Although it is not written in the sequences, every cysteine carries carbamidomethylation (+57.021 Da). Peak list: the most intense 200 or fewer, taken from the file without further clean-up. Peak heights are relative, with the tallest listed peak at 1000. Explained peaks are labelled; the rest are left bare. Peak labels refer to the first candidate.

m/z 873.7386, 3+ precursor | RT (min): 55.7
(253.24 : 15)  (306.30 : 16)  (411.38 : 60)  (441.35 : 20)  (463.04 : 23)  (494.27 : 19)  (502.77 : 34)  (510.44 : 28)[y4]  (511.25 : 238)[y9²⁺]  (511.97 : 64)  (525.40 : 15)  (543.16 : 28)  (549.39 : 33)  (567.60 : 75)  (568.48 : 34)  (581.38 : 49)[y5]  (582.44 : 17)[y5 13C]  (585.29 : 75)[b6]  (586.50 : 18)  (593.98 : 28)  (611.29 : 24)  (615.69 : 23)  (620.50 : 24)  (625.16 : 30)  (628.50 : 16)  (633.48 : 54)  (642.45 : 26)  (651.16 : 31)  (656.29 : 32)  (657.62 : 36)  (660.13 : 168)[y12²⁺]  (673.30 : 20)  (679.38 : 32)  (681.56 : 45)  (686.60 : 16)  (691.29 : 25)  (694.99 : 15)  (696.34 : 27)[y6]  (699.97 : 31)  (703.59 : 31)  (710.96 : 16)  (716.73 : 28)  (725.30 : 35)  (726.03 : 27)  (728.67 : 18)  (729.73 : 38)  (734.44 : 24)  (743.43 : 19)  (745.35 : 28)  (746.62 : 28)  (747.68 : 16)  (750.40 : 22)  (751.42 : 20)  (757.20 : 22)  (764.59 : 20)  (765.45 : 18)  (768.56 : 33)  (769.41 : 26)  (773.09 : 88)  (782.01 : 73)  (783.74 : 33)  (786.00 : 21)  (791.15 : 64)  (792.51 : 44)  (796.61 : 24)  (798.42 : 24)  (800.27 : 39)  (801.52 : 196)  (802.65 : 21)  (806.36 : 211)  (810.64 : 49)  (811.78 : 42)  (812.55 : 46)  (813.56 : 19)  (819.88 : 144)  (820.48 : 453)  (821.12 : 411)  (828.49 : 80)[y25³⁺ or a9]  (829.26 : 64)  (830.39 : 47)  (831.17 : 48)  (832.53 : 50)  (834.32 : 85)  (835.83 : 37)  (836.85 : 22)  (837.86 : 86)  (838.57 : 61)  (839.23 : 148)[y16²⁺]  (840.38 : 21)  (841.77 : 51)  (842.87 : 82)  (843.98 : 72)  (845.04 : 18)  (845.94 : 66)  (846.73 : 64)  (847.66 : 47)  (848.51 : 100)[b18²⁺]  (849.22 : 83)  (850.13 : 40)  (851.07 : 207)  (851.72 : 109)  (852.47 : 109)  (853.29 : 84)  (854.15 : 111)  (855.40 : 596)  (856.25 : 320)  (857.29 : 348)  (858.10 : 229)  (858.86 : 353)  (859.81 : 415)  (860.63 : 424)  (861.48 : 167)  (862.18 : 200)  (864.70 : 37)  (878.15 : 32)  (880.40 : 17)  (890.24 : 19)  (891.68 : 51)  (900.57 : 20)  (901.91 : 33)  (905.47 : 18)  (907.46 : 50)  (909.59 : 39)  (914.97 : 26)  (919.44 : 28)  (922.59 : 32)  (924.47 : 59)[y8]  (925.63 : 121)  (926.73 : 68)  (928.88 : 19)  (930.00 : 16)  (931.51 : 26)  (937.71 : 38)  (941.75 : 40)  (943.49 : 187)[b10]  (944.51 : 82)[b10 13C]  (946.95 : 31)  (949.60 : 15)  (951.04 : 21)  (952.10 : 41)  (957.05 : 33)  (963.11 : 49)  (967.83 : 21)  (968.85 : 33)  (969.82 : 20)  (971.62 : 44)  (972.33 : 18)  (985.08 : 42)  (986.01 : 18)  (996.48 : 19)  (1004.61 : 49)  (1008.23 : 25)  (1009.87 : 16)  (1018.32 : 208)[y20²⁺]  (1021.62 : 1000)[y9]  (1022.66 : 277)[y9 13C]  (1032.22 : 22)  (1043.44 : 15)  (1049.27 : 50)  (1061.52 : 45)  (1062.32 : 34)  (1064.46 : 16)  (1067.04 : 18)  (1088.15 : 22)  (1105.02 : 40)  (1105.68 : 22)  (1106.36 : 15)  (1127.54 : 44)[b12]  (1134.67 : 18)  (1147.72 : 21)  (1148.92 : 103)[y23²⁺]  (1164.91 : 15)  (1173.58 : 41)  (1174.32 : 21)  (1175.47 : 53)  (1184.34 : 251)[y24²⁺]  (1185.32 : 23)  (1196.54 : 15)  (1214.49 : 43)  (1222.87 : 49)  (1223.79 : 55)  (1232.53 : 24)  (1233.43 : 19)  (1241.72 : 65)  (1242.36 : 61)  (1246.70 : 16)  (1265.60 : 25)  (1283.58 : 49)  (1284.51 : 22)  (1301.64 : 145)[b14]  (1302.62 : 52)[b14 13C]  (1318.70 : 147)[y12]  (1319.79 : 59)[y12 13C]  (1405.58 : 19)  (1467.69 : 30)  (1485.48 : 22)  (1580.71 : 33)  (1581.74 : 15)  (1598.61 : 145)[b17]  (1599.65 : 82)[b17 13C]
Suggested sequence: HDASSSPSSSPSSSPSIPNNDAVHVR (near certain, 99%)
Calculated mass: 2618.1957 Da
Precursor error: -0.7 ppm
Backbone bonds with an ion: 11 of 25
Organism: Saccharomyces cerevisiae
Order not shown by the fragments: H1-D2, P7-S10, P11-S12, P15-I17, V23-R26

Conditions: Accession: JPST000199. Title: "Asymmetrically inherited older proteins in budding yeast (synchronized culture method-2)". The biological material was derived from Saccharomyces cerevisiae. Recorded for this sample: run type: fraction series; material: daughter cells; time: one synchronized cell cycle from virgin G1 cells; fraction: 11. Protease: trypsin. Note that the instrument was LTQ Orbitrap. Low-resolution MS/MS; allow 0.5 m/z on fragment masses.